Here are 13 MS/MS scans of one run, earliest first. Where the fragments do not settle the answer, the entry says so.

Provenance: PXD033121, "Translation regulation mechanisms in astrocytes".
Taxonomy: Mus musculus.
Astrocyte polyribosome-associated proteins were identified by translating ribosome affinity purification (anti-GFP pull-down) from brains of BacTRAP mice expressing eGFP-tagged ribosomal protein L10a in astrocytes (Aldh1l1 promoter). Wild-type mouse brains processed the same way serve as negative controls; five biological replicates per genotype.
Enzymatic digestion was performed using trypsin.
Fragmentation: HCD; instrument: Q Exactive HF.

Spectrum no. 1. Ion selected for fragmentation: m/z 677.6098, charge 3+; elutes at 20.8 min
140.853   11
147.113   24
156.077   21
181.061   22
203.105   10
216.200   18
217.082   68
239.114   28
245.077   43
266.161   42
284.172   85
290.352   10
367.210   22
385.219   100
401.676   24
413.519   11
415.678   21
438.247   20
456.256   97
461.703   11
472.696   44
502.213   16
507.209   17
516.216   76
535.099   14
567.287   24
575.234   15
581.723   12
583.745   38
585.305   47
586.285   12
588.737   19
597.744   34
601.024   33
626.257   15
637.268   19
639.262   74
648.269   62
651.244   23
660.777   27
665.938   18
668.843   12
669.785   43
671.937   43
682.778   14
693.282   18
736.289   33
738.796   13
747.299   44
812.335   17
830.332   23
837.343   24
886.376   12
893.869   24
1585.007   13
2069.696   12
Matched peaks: y1 = 147.113, a2 = 217.082, int. TH = 239.114, b2 = 245.077, y2-H2O = 266.161, y2 = 284.172, y3-H2O = 367.210, y3 = 385.219, b6++ = 415.678, y4-H2O = 438.247, y4 = 456.256, b7++ = 472.696, b8-H2O++ = 507.209, b8++ = 516.216, y5-H2O = 567.287, y5 = 585.305, b9-H2O++ = 588.737, b9++ = 597.744, b10-H2O++ = 639.262, b10++ = 648.269, y11-H2O++ = 660.777, prec-NH3+++ = 671.937, b5 = 693.282, y6 = 736.289, y13++ = 812.335, b6 = 830.332, y7 = 837.343, y14++ = 893.869
Putative IDs: {"DEYERHNSYTC[+47.9847]EATHK": 0.90}
Bonds covered: 13 of 15

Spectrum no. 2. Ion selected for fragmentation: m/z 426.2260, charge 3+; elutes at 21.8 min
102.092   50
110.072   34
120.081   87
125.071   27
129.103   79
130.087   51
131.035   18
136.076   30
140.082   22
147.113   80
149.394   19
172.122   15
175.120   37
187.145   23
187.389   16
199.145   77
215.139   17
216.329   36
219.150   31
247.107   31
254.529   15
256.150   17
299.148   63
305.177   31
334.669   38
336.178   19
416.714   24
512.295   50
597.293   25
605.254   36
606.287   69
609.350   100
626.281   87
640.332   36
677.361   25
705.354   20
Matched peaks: imm(H) = 110.072, imm(F) = 120.081, y1 = 175.120, b4++ = 299.148, y5++ = 305.177, b5++ = 334.669, b2 = 336.178, y4 = 512.295, b4 = 597.293, y5 = 609.350
Putative IDs: {"[+42.0106]-RHFNAPSHIR": 0.75}

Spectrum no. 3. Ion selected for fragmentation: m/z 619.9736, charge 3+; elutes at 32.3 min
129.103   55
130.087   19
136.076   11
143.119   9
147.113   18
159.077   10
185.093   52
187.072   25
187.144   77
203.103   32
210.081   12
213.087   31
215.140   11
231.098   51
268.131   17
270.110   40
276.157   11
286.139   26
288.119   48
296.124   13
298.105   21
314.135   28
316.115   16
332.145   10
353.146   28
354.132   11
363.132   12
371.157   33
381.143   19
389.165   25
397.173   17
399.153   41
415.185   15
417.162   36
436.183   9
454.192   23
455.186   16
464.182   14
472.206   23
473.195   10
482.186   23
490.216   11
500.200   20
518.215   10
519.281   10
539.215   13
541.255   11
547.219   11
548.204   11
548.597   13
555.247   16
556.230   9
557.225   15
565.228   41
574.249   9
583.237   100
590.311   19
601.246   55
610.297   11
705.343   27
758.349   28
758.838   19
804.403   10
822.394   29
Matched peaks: y1-H2O = 129.103, y1-NH3 = 130.087, y1 = 147.113, a2 = 187.144, b2 = 215.140, y2 = 276.157, y5 = 519.281, y16+++ = 548.597, y6 = 590.311, y7 = 705.343, y15++ = 758.349, y8 = 804.403, y16++ = 822.394
Putative IDs: {"TLKGETTTEAVDAATAEK + a sodium ion in place of a proton (+21.982 Da) (site open)": 0.40}

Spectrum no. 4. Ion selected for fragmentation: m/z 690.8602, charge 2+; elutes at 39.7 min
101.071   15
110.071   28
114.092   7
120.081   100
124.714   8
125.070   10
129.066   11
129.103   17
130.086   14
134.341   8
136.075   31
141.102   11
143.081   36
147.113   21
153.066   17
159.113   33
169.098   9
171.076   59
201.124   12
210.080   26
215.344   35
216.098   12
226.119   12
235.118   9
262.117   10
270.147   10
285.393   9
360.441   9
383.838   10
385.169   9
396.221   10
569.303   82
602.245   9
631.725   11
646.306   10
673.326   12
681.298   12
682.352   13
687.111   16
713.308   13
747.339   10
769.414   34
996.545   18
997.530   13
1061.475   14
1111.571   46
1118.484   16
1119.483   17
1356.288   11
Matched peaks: imm(H) = 110.071, y1-H2O = 129.103, y1-NH3 = 130.086, a2 = 143.081, y1 = 147.113, b2-H2O = 153.066, b2 = 171.076, int. LS = 201.124, int. PH = 235.118, b3 = 270.147, b4 = 385.169, y5 = 569.303, y7 = 769.414, y10 = 996.545, y11 = 1111.571
Putative IDs: {"[+42.0106]-GAVDGGLSIPHSTK": 0.30}

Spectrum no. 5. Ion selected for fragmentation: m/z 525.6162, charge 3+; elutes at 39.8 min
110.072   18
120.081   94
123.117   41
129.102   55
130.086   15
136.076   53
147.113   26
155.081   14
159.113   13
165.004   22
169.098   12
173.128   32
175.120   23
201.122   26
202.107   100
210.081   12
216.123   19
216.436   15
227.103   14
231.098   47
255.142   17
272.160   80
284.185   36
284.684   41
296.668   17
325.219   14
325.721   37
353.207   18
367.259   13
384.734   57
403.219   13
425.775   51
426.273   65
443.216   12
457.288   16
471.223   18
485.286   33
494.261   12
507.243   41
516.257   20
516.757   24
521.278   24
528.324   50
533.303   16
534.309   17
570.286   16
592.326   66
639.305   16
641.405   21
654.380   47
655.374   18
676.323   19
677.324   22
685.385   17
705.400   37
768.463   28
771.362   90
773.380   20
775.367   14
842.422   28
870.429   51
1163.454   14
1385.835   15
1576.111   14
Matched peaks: y1-H2O = 129.102, y1-NH3 = 130.086, y1 = 147.113, y5++ = 296.668, y6++ = 353.207, y4-CH4SO = 457.288, y4 = 521.278, y5-CH4SO = 528.324, b4 = 570.286, y5 = 592.326, b5-H2O = 639.305, y6-CH4SO = 641.405, y6 = 705.400, b6 = 771.362, b7 = 870.429
Putative IDs: {"[+42.0106]-REELSNVLAAM[+15.9949]RK": 0.55}

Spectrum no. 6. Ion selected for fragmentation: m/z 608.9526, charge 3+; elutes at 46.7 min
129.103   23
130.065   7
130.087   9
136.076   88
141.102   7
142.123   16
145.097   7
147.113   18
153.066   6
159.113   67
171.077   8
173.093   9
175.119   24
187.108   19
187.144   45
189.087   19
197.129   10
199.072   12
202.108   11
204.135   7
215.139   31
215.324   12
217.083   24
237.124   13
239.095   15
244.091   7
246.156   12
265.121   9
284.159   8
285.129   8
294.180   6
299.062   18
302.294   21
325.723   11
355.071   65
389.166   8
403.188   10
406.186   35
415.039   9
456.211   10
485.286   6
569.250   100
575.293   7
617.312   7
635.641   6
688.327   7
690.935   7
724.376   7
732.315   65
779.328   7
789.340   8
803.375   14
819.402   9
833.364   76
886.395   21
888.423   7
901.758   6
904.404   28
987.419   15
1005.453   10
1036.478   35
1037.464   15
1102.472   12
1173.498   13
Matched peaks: imm(Y) = 136.076, int. TA-CO = 145.097, int. TA = 173.093, y1 = 175.119, a2 = 187.144, int. DT-CO = 189.087, b2-H2O = 197.129, int. DT-H2O = 199.072, b2 = 215.139, int. DT = 217.083, int. TY-CO = 237.124, y2 = 246.156, int. TY = 265.121, y4++ = 285.129, y3-NH3 = 389.166, y3 = 406.186, y4 = 569.250, y5 = 732.315, y6 = 833.364, y7-H2O = 886.395, y7 = 904.404, y8 = 1005.453, y9-H2O = 1102.472, y10-H2O = 1173.498
Putative IDs: {"ITTVDTADTATYYC[+57.0215]AR isolated at M+3": 0.99}
Bonds covered: 9 of 15

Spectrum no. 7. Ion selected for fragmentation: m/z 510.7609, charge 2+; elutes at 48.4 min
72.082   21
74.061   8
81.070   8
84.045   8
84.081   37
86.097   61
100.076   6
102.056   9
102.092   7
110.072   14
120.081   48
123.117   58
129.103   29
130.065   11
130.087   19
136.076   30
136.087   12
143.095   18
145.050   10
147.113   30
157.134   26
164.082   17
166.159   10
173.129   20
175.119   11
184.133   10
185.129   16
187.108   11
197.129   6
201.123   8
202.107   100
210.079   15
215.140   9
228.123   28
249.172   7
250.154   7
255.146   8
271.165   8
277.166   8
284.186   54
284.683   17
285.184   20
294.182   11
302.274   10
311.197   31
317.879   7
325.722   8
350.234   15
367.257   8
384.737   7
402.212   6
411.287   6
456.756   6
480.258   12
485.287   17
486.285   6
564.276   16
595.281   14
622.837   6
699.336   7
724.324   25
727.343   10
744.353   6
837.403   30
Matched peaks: imm(T) = 74.061, imm(K-NH3) = 84.081, imm(L/I) = 86.097, imm(H) = 110.072, imm(F) = 120.081, y1-H2O = 129.103, y1-NH3 = 130.087, imm(Y) = 136.076, a1 = 136.087, y1 = 147.113, b1 = 164.082, a2 = 249.172, b2 = 277.166, y2 = 294.182, b5 = 564.276, b6 = 727.343, y6 = 744.353
Putative IDs: {"[+26.0157]-HLTDAYFK": 0.60}

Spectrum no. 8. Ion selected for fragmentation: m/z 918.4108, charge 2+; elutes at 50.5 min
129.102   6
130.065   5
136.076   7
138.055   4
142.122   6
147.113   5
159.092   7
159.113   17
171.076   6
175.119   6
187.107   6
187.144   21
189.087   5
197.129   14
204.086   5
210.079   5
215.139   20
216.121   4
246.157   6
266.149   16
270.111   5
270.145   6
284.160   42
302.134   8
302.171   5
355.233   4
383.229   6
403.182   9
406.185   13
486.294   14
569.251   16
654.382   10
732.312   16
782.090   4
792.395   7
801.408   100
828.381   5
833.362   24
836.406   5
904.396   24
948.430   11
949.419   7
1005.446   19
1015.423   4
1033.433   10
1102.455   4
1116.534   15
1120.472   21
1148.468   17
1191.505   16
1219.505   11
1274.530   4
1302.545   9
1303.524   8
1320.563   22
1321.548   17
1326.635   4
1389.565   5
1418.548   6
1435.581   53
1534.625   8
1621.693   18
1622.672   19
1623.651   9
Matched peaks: imm(Y) = 136.076, int. SV-CO = 159.113, int. TS-H2O = 171.076, y1 = 175.119, int. SV = 187.107, a2 = 187.144, int. TS = 189.087, b2-H2O = 197.129, b2 = 215.139, y2 = 246.157, b3-H2O = 284.160, int. SVD = 302.134, b3 = 302.171, b4-H2O = 383.229, int. TSVD = 403.182, y3 = 406.185, y4 = 569.251, y5 = 732.312, y6 = 833.362, y7 = 904.396, y8 = 1005.446, y9-H2O = 1102.455, y9 = 1120.472, y10 = 1191.505, y11-H2O = 1302.545, y11-NH3 = 1303.524, y11 = 1320.563, y12-NH3 = 1418.548, y12 = 1435.581, y14 = 1621.693
Putative IDs: {"ITSVDT[+27.9949]ADTATYYC[+57.0215]AR": 0.80, "ITSVDTADT[+27.9949]ATYYC[+57.0215]AR": 0.05}

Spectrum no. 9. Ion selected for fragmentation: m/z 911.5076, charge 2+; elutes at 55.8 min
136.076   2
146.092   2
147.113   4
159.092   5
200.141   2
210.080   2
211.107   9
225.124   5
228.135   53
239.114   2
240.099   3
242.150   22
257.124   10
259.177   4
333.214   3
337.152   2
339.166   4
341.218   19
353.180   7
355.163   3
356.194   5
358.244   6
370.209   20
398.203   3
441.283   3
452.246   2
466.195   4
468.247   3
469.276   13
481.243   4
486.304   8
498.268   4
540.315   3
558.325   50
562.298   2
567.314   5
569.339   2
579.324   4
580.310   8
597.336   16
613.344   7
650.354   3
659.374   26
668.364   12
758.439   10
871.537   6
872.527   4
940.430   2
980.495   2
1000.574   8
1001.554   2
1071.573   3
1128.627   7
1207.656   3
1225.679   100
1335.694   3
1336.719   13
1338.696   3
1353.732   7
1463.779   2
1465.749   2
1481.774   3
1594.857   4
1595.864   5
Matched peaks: none made
Putative IDs: unassigned

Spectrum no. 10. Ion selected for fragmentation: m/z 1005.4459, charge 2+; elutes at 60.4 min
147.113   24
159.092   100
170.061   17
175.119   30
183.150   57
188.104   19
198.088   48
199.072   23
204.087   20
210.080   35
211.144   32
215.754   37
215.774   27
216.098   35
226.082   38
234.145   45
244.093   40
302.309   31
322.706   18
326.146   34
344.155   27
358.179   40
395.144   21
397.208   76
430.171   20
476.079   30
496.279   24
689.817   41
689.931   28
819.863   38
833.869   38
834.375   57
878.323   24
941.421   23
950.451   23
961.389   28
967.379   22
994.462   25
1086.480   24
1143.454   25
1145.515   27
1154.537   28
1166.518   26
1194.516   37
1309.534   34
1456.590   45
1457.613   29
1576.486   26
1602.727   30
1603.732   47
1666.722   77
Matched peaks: y1 = 147.113, a2 = 188.104, b2-H2O = 198.088, b2-NH3 = 199.072, b2 = 216.098, y2 = 234.145, b3-H2O = 326.146, b3 = 344.155, int. PIM[+15.9949] = 358.179, y3 = 397.208, y4 = 496.279, y14++ = 833.869, y14++ 13C = 834.375, y8 = 950.451, y10 = 1194.516, y12 = 1456.590, y14-CH4SO = 1602.727, y14-CH4SO 13C = 1603.732, y14 = 1666.722
Putative IDs: {"NTQPIM[+15.9949]DT[+27.9949]DGSYFVYSK": 0.75, "NTQPIM[+15.9949]DTDGS[+27.9949]YFVYSK": 0.10}

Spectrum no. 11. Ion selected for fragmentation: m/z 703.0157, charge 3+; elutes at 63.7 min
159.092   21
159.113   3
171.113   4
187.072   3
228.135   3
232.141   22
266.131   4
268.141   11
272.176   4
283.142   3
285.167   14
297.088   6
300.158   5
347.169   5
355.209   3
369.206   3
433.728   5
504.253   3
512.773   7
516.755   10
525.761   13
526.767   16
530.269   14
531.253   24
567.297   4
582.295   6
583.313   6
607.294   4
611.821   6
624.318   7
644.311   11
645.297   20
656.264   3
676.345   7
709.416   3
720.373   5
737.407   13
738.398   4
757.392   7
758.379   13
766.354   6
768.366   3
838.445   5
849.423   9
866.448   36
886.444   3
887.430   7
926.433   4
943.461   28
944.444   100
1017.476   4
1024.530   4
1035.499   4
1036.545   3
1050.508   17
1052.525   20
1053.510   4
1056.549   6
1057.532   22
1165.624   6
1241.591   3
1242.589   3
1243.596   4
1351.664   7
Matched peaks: imm(W) = 159.092, b2-NH3 = 268.141, int. PGQ = 283.142, b2 = 285.167, int. GLE = 300.158, b7++ = 369.206, b8++ = 433.728, b9++ = 526.767, b5 = 567.297, b10++ = 583.313, b6-NH3 = 607.294, b11++ = 611.821, b6 = 624.318, b7-NH3 = 720.373, b7 = 737.407, b8-NH3 = 849.423, b8 = 866.448, a9 = 1024.530, b9-NH3 = 1035.499, b9 = 1052.525, b10 = 1165.624
Putative IDs: {"QRPGQGLEWIGAIETSDSY": 0.85}
Bonds covered: 8 of 18 | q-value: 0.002

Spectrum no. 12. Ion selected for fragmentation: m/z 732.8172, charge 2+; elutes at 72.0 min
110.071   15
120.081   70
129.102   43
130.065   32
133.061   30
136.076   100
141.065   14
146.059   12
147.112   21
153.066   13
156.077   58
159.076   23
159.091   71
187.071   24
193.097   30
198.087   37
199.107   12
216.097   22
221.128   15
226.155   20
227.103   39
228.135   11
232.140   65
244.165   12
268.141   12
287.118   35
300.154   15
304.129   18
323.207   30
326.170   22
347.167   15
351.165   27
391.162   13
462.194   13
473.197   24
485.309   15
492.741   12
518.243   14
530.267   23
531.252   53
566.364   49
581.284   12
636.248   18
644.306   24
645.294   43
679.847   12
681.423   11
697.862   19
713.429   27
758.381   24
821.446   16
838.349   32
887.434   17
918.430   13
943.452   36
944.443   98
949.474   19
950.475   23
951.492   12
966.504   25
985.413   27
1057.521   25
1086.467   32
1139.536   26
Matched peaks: imm(H) = 110.071, imm(F) = 120.081, imm(Y) = 136.076, b2-H2O = 141.065, y1 = 156.077, b2 = 159.076, imm(W) = 159.091, b3-H2O = 198.087, b3 = 216.097, y2 = 287.118, b5-H2O = 462.194, y3 = 473.197, y4 = 636.248, y6 = 838.349, y7 = 985.413, y8 = 1086.467
Putative IDs: {"ASGYTFTTYWMH": 0.99}
Bonds covered: 9 of 11 | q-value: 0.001

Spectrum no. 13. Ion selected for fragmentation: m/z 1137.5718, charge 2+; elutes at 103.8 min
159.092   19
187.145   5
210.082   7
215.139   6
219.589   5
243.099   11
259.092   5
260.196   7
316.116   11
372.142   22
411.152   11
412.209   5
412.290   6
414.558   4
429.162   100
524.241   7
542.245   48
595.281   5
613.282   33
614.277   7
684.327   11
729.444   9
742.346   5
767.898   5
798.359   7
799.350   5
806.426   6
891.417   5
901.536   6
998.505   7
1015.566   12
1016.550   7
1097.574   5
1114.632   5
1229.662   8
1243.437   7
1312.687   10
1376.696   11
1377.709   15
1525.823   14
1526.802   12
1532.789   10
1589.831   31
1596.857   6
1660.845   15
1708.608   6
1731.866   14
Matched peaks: y2 = 260.196, b6 = 614.277, y6 = 729.444, b8 = 742.346, b9 = 799.350, y8 = 901.536, y9 = 1015.566, y10 = 1114.632, y11 = 1229.662, y12 = 1376.696, y12 13C = 1377.709, y14 = 1532.789, y15 = 1589.831, y16 = 1660.845, y17 = 1731.866
Putative IDs: {"[+43.0058]-AEEGIAAGGVM[+15.9949]DVNTALQEVLK": 0.70}